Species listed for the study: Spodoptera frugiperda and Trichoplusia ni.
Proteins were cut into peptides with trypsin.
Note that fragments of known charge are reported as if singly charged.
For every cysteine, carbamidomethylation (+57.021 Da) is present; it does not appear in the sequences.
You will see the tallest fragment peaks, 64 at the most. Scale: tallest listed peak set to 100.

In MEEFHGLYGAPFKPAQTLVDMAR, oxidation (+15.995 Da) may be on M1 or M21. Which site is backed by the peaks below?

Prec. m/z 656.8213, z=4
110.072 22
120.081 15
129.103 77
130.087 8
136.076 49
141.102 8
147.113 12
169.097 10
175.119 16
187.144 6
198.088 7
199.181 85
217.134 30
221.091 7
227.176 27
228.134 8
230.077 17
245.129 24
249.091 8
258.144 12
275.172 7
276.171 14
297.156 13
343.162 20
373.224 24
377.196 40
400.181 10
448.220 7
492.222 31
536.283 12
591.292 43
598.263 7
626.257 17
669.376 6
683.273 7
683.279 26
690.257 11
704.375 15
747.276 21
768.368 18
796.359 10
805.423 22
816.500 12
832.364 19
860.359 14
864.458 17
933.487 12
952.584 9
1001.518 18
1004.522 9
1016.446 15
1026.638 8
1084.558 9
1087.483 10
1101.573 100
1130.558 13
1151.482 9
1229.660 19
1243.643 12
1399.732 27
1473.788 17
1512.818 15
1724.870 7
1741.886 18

The assignment to M1 agrees with y(3) at 377.196, y(5) at 591.292 and y(10) at 1101.573, while the assignment to M21 does not. M[Oxidation]EEFHGLYGAPFKPAQTLVDMAR, with M1 as the site.

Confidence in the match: 99%
Assigned peaks:
| m/z | ion |
|---|---|
| 175.12 | y(1) |
| 377.20 | y(3) |
| 492.22 | y(4) |
| 591.29 | y(5) |
| 704.38 | y(6) |
| 805.42 | y(7) |
| 933.49 | y(8) |
| 1004.52 | y(9) |
| 1101.57 | y(10) |
| 1229.66 | y(11) |
| 1473.79 | y(13) |
| 690.26 | b(5) |
| 747.28 | b(6) |
| 860.36 | b(7) |
| 1151.48 | b(10) |
| 626.26 | b(5)-CH4SO |
| 683.28 | b(6)-CH4SO |
| 796.36 | b(7)-CH4SO |
| 1016.45 | b(9)-CH4SO |
| 1087.48 | b(10)-CH4SO |
| 249.09 | a(2) |
| 832.36 | a(7) |
| 297.16 | int(PAQ) |
| 373.22 | int(PFK) |
| 669.38 | int(PFKPAQ) |
| 110.07 | immonium H |
| 120.08 | immonium F |
| 136.08 | immonium Y |